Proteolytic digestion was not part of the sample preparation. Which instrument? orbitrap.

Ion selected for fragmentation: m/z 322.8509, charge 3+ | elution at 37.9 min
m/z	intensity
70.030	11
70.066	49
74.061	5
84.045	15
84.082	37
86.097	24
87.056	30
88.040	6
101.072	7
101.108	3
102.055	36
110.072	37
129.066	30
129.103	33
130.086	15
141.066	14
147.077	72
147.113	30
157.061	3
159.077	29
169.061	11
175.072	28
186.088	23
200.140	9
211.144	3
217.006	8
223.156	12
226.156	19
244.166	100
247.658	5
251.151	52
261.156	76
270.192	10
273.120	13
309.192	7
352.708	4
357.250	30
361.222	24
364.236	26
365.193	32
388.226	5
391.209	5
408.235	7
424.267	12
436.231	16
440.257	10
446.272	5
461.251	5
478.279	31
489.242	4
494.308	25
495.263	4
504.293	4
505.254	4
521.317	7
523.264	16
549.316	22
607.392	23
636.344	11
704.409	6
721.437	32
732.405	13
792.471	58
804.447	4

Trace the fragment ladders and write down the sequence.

The 3+ precursor ion, m/z 322.8509, has neutral mass 965.531 Da.

Take water plus a proton (19.018) as the start and read the y series from the C-terminus:
y1 147.113: +128.095 = K
y2 244.166: +97.053 = P
y3 357.250: +113.084 = L/I
y4 494.308: +137.058 = H
y5 607.392: +113.084 = L/I
y6 721.437: +114.045 = N
y7 792.471: +71.034 = A
What is left from the last y ion to MH+: 174.07 = tentatively S + S

Result: [174.07]ANLHLPK, incomplete where a mass is shown. Each L may be isoleucine.

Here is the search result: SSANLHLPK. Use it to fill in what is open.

The gap of 174.07 is SS, calculated 174.064.
The whole peptide comes to 965.529 Da, against 965.531 measured.

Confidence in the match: 99%
Marked peaks: P immonium 70.066, y1++ 74.061, K-NH3 immonium 84.082, L/I immonium 86.097, N immonium 87.056, K immonium 101.108, H immonium 110.072, y1-H2O 129.103, y1-NH3 130.086, int. SA-H2O 141.066, a2 147.077, y1 147.113, b2-H2O 157.061, int. SA 159.077, b2 175.072, int. AN 186.088, int. LP 211.144, int. LH-CO 223.156, y2-H2O 226.156, y2 244.166, y4++ 247.658, int. LH 251.151, int. SAN 273.120, y6-NH3++ 352.708, y3 357.250, y6++ 361.222, int. LHL 364.236, int. NLH 365.193, y7-NH3++ 388.226, int. ANLH 436.231, y8++ 440.257, int. NLHL 478.279, y4 494.308, y5 607.392, y6-NH3 704.409, y6 721.437, y7 792.471